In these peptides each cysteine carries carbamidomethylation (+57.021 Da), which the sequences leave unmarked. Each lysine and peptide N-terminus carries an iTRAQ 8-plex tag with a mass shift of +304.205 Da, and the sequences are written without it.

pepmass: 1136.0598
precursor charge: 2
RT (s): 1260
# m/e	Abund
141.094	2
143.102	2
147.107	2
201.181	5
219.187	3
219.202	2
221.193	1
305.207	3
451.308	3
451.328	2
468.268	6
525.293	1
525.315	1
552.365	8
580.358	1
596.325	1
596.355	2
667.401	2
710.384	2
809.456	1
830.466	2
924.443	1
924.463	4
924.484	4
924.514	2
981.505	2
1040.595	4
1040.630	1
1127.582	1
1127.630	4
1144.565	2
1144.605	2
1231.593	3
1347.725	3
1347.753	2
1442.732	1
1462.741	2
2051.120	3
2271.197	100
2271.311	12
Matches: {"YGANVDGYSPIYDTK": "99%"}
Mods: only the fixed ones; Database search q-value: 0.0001; From protein: Photosystem II 10 kDa polypeptide, chloroplastic (Ahy_A07g036897, A0A445CH92); Neutral mass: 2270.105 Da; Order not shown by the fragments: P10-I11, T14-K15
Fragment ions: 468.268 = b(1), 525.293 = b(2), 552.365 = y(2), 596.325 = b(3), 667.401 = y(3), 710.384 = b(4), 809.456 = b(5), 830.466 = y(4), 924.463 = b(6), 981.505 = b(7), 1040.595 = y(6), 1127.582 = prec-NH3++, 1127.630 = y(7), 1144.565 = b(8), 1231.593 = b(9), 1347.725 = y(9), 1462.741 = y(10), 2271.197 = prec

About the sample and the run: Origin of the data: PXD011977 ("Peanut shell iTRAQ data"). Species: Arachis hypogaea. enzyme=trypsin. Data acquired on TripleTOF 5600.